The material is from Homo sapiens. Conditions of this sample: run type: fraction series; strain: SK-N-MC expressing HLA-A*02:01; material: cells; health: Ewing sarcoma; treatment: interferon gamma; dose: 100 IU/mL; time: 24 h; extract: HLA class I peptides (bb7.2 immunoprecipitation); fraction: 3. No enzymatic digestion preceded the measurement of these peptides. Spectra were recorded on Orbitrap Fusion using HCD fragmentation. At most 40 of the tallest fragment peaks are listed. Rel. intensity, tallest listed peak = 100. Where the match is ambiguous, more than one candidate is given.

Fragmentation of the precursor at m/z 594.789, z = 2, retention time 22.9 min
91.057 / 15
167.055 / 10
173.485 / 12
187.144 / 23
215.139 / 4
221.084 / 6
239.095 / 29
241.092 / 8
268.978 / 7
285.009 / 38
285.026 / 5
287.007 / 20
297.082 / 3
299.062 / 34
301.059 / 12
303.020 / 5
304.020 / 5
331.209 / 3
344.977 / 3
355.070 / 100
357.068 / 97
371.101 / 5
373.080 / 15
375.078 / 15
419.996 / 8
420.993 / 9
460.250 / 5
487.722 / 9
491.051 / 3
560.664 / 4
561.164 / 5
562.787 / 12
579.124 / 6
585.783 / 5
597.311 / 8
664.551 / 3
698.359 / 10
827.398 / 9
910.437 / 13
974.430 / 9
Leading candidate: TLM(ox)ETHERGV (good)
Bonds covered: 6 of 9
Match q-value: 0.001
Organism: Homo sapiens
Precursor neutral mass: 1187.563 Da
Order not fixed by the main ion series: T1-L2, R8-V10
Marked peaks:
91.057 / 15 ?
167.055 / 10 ?
173.485 / 12 ?
187.144 / 23 a_2
215.139 / 4 b_2
221.084 / 6 ?
239.095 / 29 ?
241.092 / 8 ?
268.978 / 7 ?
285.009 / 38 ?
285.026 / 5 ?
287.007 / 20 ?
297.082 / 3 ?
299.062 / 34 ?
301.059 / 12 ?
303.020 / 5 ?
304.020 / 5 ?
331.209 / 3 y_3
344.977 / 3 ?
355.070 / 100 ?
357.068 / 97 ?
371.101 / 5 ?
373.080 / 15 ?
375.078 / 15 ?
419.996 / 8 ?
420.993 / 9 ?
460.250 / 5 y_4
487.722 / 9 y_8(2+)
491.051 / 3 ?
560.664 / 4 ?
561.164 / 5 ?
562.787 / 12 precursor-64(2+)
579.124 / 6 ?
585.783 / 5 precursor-18(2+)
597.311 / 8 y_5
664.551 / 3 ?
698.359 / 10 y_6
827.398 / 9 y_7
910.437 / 13 y_8-64
974.430 / 9 y_8